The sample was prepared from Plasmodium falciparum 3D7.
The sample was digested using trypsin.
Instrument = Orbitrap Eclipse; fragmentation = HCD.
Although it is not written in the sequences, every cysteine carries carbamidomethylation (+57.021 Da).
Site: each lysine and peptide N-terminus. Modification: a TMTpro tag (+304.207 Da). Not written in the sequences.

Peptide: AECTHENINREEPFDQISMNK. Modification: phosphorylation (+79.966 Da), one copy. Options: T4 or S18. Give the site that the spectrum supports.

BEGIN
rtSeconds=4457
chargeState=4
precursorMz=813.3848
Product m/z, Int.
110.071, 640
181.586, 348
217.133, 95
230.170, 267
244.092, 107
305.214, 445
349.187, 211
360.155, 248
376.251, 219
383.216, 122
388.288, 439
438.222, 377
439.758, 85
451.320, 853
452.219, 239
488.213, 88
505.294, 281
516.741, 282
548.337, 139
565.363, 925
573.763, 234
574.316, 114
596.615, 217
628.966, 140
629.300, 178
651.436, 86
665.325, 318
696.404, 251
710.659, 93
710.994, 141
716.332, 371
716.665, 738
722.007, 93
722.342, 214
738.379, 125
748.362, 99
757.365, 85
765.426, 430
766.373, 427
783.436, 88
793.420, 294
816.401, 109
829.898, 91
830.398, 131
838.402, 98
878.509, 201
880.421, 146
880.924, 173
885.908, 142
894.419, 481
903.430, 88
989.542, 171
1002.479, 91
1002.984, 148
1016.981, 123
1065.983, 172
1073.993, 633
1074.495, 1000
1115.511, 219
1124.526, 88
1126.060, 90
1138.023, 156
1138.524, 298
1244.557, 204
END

Localization to S18 is in line with b4 at 766.373, b12++ at 894.419 and b15++ at 1073.993; localization to T4 is not. The modified residue is S18: AECTHENINREEPFDQIS[+79.9663]MNK.

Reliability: 0.99
Peak identities: 110.071 [imm H]; 244.092 [int EN]; 305.214 [tag ion]; 360.155 [int PFD]; 376.251 [b1]; 383.216 [y4-H3PO4++]; 439.758 [y5-H3PO4++]; 451.320 [y1]; 452.219 [b5++]; 488.213 [int PFDQ]; 505.294 [b2]; 516.741 [b6++]; 548.337 [y2-NH3]; 565.363 [y2]; 573.763 [b7++]; 596.615 [b12+++]; 628.966 [b13+++]; 629.300 [b13+++ M+1]; 665.325 [b3]; 696.404 [y3]; 716.332 [b15+++]; 716.665 [b15+++ M+1]; 738.379 [a4]; 748.362 [b4-H2O]; 765.426 [y4-H3PO4]; 766.373 [b4]; 829.898 [b11++]; 830.398 [b11++ M+1]; 878.509 [y5-H3PO4]; 885.908 [b12-NH3++]; 894.419 [b12++]; 903.430 [b5]; 1073.993 [b15++]; 1074.495 [b15++ M+1]; 1138.023 [b16++]; 1138.524 [b16++ M+1]